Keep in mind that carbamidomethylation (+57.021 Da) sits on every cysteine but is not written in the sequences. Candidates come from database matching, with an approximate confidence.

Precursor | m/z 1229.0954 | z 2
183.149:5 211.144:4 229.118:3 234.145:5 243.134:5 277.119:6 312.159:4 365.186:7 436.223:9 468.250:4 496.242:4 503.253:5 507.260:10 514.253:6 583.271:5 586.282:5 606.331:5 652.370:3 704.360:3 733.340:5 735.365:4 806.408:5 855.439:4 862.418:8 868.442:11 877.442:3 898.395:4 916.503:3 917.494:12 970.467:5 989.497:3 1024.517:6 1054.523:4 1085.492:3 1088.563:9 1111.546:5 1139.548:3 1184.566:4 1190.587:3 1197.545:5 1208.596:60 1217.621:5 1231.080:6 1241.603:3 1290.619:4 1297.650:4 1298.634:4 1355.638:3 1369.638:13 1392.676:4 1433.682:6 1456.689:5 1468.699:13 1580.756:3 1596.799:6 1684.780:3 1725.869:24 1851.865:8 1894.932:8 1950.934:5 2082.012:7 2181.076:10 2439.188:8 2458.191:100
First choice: FEVGEGIEKVETDFAAEVAAMSK (prob. 99%)
PTMs: none
Precursor mass error: -0.8 ppm
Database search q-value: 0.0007
From protein: Elongation factor Ts (tsf, A0ABD0BS32)
Location: 259-281
Protein's organism: Enterobacter cloacae
Measured neutral mass: 2456.176 Da
Order taken from the database: F1-E2, G4-E8, S22-K23
Interpreted peaks:
183.149 5 ?
211.144 4 ?
229.118 3 ?
234.145 5 y2+
243.134 5 ?
277.119 6 b2+
312.159 4 ?
365.186 7 y3+
436.223 9 y4+
468.250 4 ?
496.242 4 ?
503.253 5 ?
507.260 10 y5+
514.253 6 ?
583.271 5 ?
586.282 5 ?
606.331 5 y6+
652.370 3 ?
704.360 3 ?
733.340 5 ?
735.365 4 y7+
806.408 5 y8+
855.439 4 ?
862.418 8 ?
868.442 11 ?
877.442 3 y9+
898.395 4 ?
916.503 3 ?
917.494 12 ?
970.467 5 ?
989.497 3 b9+
1024.517 6 y10+
1054.523 4 ?
1085.492 3 ?
1088.563 9 b10+
1111.546 5 ?
1139.548 3 y11+
1184.566 4 ?
1190.587 3 ?
1197.545 5 ?
1208.596 60 ?
1217.621 5 b11+
1231.080 6 ?
1241.603 3 ?
1290.619 4 ?
1297.650 4 ?
1298.634 4 ?
1355.638 3 ?
1369.638 13 y13+
1392.676 4 ?
1433.682 6 b13+
1456.689 5 ?
1468.699 13 y14+
1580.756 3 b14+
1596.799 6 y15+
1684.780 3 ?
1725.869 24 ?
1851.865 8 b17+
1894.932 8 ?
1950.934 5 b18+
2082.012 7 y20+
2181.076 10 y21+
2439.188 8 ?
2458.191 100 ?

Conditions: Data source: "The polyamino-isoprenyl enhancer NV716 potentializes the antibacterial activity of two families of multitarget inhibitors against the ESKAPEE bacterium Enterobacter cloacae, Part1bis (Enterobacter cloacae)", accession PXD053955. The specimen is from Enterobacter cloacae. Conditions of this sample: strain: ATCC 23355; material: cell lysate; extract: streptavidin enrichment of click-labelled proteins. The peptides come from proteins digested with trypsin. Spectra were acquired on Q Exactive Plus. Processing: isotope clusters collapsed and converted to charge 1; other peaks left as measured.